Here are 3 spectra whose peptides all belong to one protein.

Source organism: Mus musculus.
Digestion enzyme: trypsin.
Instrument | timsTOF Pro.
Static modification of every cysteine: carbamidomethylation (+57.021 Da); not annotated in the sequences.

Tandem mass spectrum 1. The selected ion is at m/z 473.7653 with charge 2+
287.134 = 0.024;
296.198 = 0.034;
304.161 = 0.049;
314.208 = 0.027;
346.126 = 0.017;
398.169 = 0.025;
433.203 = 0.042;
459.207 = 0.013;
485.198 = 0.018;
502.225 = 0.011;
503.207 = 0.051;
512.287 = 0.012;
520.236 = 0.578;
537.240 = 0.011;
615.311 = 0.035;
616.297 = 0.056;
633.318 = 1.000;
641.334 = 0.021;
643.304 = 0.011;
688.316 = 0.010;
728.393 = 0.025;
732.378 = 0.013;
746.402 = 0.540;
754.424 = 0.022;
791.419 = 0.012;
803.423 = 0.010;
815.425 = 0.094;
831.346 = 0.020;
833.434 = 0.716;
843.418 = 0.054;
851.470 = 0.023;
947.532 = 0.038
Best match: LSILSEER
Confidence: near certain
Peaks accounted for:
| m/z | ion |
|---|---|
| 304.161 | y2 |
| 433.203 | y3 |
| 520.236 | y4 |
| 633.318 | y5 |
| 746.402 | y6 |
| 833.434 | y7 |
| 314.208 | b3 |
| 287.134 | y2-17 |
| 502.225 | y4-18 |
| 503.207 | y4-17 |
| 615.311 | y5-18 |
| 616.297 | y5-17 |
| 728.393 | y6-18 |
| 815.425 | y7-18 |
| 296.198 | b3-18 |
| 346.126 | int(SEE) |
| 459.207 | int(LSEE) |

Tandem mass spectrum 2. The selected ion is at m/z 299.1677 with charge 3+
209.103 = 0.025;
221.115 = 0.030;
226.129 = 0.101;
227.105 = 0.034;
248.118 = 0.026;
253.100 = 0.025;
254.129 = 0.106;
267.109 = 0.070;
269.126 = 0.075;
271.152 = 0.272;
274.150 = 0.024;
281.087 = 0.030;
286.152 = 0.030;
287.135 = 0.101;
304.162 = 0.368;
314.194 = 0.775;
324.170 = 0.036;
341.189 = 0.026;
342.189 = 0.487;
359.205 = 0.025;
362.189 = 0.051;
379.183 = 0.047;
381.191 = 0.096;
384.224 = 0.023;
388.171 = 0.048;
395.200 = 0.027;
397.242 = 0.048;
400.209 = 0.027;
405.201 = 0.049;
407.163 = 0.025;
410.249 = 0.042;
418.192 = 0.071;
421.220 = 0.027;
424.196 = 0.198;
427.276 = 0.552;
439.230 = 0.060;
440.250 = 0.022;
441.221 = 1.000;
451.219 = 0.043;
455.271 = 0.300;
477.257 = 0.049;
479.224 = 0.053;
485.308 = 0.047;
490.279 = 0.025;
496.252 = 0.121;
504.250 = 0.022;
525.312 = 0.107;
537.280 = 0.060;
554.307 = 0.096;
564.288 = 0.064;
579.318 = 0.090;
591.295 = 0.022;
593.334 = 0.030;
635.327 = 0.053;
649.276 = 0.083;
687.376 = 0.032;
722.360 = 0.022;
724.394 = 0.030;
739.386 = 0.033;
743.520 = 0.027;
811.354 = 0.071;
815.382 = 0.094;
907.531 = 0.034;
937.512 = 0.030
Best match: RNALHER
Confidence: near certain
Peaks accounted for:
| m/z | ion |
|---|---|
| 304.162 | y2 |
| 441.221 | y3 |
| 221.115 | y3(2+) |
| 554.307 | y4 |
| 739.386 | y6 |
| 271.152 | b2 |
| 342.189 | b3 |
| 455.271 | b4 |
| 286.152 | y2-18 |
| 287.135 | y2-17 |
| 424.196 | y3-17 |
| 537.280 | y4-17 |
| 722.360 | y6-17 |
| 314.194 | a3 |
| 427.276 | a4 |
| 267.109 | int(HE) |

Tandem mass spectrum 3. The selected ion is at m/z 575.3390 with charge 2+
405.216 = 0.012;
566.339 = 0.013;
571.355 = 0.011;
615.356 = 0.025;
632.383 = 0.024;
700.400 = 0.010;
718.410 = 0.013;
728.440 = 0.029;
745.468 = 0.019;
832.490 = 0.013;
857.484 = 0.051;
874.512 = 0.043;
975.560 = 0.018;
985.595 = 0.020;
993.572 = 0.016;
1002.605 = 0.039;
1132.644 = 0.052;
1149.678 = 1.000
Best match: FKELSTLRR
Confidence: near certain
Peaks accounted for:
| m/z | ion |
|---|---|
| 632.383 | y5 |
| 745.468 | y6 |
| 874.512 | y7 |
| 1002.605 | y8 |
| 405.216 | b3 |
| 975.560 | b8 |
| 615.356 | y5-17 |
| 728.440 | y6-17 |
| 857.484 | y7-17 |
| 566.339 | precursor-18(2+) |
| 1149.678 | precursor |

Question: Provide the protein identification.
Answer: Spectrin alpha chain, non-erythrocytic 1 (Sptan1, P16546).